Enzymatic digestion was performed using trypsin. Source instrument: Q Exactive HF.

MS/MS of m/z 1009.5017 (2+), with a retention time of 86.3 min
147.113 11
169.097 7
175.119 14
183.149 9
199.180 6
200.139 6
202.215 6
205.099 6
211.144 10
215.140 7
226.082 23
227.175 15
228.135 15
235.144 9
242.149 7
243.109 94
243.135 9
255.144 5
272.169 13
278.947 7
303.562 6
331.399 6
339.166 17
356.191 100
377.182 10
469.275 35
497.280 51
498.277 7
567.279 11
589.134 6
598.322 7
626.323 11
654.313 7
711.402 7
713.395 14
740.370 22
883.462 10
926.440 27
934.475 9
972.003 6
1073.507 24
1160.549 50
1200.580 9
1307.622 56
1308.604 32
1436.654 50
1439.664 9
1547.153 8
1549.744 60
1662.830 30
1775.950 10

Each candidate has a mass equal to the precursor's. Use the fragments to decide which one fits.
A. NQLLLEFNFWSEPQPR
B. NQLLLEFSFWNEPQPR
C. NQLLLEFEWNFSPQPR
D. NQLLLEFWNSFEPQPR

Selected: B, NQLLLEFSFWNEPQPR. Matched b and y fragment ions: 14 for A, 17 for B, 13 for C and 14 for D.

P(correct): 90%
Fragment annotation: 175.12 y(1); 272.17 y(2); 497.28 y(4); 626.32 y(5); 740.37 y(6); 926.44 y(7); 1073.51 y(8); 1160.55 y(9); 1307.62 y(10); 654.31 y(10)^2; 1436.65 y(11); 1549.74 y(12); 1662.83 y(13); 243.11 b(2); 356.19 b(3); 469.28 b(4); 711.40 b(6); 255.14 y(2)-NH3; 226.08 b(2)-NH3; 339.17 b(3)-NH3; 199.18 int LL-CO; 215.14 int LE-CO; 227.18 int LL; 242.15 int QL; 243.14 int LE